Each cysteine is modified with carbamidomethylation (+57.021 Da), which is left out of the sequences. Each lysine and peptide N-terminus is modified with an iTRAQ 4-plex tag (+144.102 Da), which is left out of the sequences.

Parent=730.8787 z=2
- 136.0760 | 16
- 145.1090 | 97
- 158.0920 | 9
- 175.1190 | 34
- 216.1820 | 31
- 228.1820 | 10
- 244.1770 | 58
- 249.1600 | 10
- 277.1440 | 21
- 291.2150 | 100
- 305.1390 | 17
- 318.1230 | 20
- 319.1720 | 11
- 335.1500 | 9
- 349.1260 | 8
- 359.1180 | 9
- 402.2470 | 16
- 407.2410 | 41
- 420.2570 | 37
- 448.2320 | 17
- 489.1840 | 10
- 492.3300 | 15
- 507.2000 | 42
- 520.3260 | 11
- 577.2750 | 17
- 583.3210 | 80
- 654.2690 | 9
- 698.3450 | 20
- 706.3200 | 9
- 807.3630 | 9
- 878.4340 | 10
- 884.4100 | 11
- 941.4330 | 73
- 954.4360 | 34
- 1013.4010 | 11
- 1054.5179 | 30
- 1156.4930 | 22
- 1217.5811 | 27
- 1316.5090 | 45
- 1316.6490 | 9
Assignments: y1+ 291.22, y2+ 420.26, y3+ 583.32, y4+ 698.35, y6+ 884.41, y7+ 941.43, y8+ 1054.52, y9+ 1217.58, b1+ 244.18, b2+ 407.24, b3+ 520.33, b7+ 878.43, y2-H2O+ 402.25, a1+ 216.18, a3+ 492.33, int GGED 359.12, immonium Y 136.08, whole tag 145.11
Putative IDs:
1) VYIGGEDYEK	0.99
Modified residues: only the fixed ones
Molecular formula: C61[13C]6H101N13[15N]2O21
Source protein: Indolethylamine N-methyltransferase (Inmt, P40936)
Precursor neutral mass: 1459.743 Da
Stretches of unproven order: G5-E6

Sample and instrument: The analysed material came from Mus musculus. The protease here was trypsin. Recorded on Q Exactive.